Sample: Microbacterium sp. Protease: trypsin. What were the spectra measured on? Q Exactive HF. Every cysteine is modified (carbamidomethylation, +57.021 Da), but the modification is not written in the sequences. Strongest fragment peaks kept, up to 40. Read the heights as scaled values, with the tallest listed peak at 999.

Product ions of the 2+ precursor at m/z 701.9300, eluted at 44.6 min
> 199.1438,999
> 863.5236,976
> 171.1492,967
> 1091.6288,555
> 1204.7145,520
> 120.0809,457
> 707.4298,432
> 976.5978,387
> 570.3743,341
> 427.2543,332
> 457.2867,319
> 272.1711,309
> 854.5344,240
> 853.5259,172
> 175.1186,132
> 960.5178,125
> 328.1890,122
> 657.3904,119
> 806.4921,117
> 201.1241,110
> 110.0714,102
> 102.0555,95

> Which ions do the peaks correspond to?
175.1186 [y1] | 272.1711 [y2] | 457.2867 [y4] | 570.3743 [y5] | 707.4298 [y6] | 806.4921 [y7] | 863.5236 [y8] | 976.5978 [y9] | 1091.6288 [y10] | 1204.7145 [y11] | 199.1438 [b2] | 427.2543 [b4] | 171.1492 [a2] | 110.0714 [imm. H]

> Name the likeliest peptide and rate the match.
VVLDIGVHLGKPR 99%